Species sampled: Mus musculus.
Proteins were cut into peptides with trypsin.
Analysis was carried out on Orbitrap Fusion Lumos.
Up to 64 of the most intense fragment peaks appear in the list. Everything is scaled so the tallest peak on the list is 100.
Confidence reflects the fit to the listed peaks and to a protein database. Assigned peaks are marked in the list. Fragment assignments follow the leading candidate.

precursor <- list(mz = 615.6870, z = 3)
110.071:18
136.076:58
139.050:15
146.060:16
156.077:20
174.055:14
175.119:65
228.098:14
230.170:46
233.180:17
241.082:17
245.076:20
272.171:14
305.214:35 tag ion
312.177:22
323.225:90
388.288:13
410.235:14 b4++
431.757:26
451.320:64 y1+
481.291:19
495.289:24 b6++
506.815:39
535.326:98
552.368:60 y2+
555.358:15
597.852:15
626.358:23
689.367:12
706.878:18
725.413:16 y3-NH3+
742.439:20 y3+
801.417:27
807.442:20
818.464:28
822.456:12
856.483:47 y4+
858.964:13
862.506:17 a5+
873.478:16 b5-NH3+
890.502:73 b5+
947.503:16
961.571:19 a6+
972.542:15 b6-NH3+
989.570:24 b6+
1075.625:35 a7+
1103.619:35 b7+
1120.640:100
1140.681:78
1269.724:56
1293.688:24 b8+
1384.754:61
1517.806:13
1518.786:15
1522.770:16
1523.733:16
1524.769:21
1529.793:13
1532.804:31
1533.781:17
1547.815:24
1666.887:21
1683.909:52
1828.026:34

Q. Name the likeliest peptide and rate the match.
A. [TMTpro]-RETQAVNW[Trp->Kynurenin]TK[TMTpro] [90%]